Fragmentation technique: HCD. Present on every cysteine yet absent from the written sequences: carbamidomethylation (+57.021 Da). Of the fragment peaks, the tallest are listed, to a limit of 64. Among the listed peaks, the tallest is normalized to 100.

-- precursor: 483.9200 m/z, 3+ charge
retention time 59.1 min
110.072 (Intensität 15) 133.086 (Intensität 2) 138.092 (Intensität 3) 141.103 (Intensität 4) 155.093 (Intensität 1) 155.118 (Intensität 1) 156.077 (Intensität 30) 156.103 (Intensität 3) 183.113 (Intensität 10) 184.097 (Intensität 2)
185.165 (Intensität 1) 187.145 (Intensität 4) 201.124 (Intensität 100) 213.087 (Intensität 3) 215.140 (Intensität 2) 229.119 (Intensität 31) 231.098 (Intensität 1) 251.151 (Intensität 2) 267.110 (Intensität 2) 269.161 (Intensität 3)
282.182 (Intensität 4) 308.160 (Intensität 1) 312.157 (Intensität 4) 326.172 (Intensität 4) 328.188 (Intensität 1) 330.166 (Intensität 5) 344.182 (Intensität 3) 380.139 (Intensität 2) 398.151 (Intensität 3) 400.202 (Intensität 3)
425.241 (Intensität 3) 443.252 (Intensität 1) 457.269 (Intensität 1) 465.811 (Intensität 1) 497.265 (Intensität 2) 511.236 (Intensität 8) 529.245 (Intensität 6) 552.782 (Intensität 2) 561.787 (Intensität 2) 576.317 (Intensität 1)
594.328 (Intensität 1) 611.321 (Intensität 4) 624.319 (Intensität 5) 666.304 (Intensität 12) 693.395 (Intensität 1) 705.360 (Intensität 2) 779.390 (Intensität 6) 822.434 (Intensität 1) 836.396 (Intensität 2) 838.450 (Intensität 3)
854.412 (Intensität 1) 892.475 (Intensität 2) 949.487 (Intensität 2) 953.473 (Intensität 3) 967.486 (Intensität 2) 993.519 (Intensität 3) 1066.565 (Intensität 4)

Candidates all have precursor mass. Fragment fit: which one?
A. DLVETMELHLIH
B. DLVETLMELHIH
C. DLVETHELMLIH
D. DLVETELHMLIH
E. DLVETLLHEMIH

E fits best. Looking at matched b and y ions, we get 9 for A, 10 for B, 9 for C, 9 for D and 13 for E.

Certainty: 99%
Assigned peaks: 110.07 is imm. H | 156.08 is y(1) | 187.15 is TL-CO internal | 201.12 is a(2) | 213.09 is ET-H2O internal | 215.14 is TL internal | 229.12 is b(2) | 231.10 is ET internal | 251.15 is y(2)-H2O | 267.11 is HE internal | 269.16 is y(2) | 312.16 is VET-H2O internal | 326.17 is ETL-H2O internal | 328.19 is b(3) | 330.17 is VET internal | 344.18 is ETL internal | 380.14 is HEM-H2O internal | 398.15 is HEM internal | 400.20 is y(3) | 443.25 is LVET internal | 457.27 is ETLL internal | 497.27 is y(8)²⁺ | 511.24 is y(4)-H2O | 529.25 is y(4) | 552.78 is y(9)-H2O²⁺ | 561.79 is y(9)²⁺ | 611.32 is y(10)²⁺ | 666.30 is y(5) | 779.39 is y(6) | 892.48 is y(7) | 993.52 is y(8)